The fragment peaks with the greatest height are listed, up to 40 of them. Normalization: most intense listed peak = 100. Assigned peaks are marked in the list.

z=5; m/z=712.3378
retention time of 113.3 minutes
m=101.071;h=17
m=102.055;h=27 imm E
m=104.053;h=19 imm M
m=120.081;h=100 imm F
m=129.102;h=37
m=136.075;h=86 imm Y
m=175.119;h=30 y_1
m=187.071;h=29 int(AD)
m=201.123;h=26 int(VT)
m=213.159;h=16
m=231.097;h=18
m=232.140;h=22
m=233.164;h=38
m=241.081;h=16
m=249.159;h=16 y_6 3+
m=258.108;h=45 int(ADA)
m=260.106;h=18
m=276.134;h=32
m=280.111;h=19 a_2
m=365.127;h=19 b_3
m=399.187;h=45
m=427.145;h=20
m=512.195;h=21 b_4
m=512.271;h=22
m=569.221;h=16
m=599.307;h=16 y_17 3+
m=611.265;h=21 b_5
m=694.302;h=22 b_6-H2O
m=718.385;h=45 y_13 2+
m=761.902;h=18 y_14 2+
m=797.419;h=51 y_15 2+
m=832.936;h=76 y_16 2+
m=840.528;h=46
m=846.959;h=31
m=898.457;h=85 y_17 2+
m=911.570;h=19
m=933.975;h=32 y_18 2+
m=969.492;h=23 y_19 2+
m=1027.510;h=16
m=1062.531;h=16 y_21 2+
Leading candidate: C[Carbamidomethyl]FGFVTYSNVEEADAAMAASPHAVDGNTVELKR picked at isotope +1 (probable, 90%)
Modified residues: carbamidomethylation on C1
Backbone bonds with an ion: 13 of 32
Source protein: Heterogeneous nuclear ribonucleoprotein A0 (HNRNPA0, Q13151)
Organism: Homo sapiens
Stretches of unproven order: C1-G3, T6-E12, A13-D14, P21-N27, T28-K32

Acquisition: Species: Homo sapiens. Enzyme used for proteolysis: trypsin. Fragmentation was done with HCD.